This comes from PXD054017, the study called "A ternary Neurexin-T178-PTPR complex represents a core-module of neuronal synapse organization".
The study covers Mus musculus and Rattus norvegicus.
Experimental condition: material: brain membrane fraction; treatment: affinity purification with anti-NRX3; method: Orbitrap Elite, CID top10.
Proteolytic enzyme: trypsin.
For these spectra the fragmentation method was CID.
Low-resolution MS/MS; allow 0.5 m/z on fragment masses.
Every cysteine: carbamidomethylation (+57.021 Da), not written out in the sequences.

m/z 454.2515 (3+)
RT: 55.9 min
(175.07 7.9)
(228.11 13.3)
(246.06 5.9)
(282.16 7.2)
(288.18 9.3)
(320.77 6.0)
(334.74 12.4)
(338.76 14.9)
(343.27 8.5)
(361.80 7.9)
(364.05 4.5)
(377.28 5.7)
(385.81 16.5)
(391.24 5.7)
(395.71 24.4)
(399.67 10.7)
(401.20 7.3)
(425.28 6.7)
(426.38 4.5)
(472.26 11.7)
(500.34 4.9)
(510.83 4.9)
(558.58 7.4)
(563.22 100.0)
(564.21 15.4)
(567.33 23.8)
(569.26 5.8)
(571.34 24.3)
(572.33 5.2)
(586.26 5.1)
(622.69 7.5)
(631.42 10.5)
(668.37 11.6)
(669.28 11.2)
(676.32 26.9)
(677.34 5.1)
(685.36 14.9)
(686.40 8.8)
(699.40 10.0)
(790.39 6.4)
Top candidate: VKLMVNLDCIR
Assignment confidence: almost certain
Modifications: only the fixed ones
Chemical formula: C58H105N17O16S2
Order taken from the database: D8-C9
Peak annotations: y1 at 175.07, y2 at 288.18, y4 at 563.22, y4++ at 282.16, y5 at 676.32, y5++ at 338.76, y6 at 790.39, y6++ at 395.71, y8++ at 510.83, y9++ at 567.33, y10++ at 631.42, b2 at 228.11, b4 at 472.26, b5 at 571.34, b6 at 685.36, b6++ at 343.27, b7++ at 399.67, b6-NH3 at 668.37, y4 isotope at 564.21, b5 isotope at 572.33, y5 isotope at 677.34, b6 isotope at 686.40